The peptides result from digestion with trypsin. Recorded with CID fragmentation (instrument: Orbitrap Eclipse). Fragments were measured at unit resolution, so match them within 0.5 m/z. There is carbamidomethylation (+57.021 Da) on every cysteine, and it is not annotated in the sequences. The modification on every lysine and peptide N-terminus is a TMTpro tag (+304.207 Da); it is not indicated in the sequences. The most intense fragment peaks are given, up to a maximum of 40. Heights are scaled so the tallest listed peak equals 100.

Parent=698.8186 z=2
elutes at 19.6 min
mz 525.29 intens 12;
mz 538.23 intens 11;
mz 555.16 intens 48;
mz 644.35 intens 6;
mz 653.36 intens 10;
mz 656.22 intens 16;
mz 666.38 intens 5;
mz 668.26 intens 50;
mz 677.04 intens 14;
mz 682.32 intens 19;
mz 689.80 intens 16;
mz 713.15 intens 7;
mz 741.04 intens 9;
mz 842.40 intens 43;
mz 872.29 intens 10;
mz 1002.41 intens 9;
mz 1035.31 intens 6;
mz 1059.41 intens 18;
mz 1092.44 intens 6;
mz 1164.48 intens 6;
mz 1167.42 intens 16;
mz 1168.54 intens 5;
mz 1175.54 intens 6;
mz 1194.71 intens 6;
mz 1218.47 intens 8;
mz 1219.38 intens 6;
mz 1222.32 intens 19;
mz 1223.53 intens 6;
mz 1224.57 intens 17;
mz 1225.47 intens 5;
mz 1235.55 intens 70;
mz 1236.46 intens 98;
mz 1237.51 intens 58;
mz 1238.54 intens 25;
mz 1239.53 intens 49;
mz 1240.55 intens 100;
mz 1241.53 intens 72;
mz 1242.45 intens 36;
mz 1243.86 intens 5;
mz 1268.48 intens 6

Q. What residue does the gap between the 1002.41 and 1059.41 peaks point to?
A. Peak-to-peak difference 57.00; matches glycine (G), residue mass 57.02.

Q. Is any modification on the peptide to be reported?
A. No, nothing to report.

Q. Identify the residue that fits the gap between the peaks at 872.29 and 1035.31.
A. Observed difference: 163.02. Matching residue: tyrosine (Y). Residue mass: 163.06.

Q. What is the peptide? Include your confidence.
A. GYMGECGYR (confidence 0.99)

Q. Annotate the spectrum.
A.
mz,ion
555.16,y4
872.29,y7
1035.31,y8
525.29,b2
656.22,b3
842.40,b5
1002.41,b6
1059.41,b7
538.23,y4-NH3
689.80,precursor-H2O²⁺

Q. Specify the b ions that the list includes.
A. b2, b3, b5, b6 and b7.

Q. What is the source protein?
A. Alanine aminotransferase 2 (Gpt2, Q8BGT5), residues 341 to 349.

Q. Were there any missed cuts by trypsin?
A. None.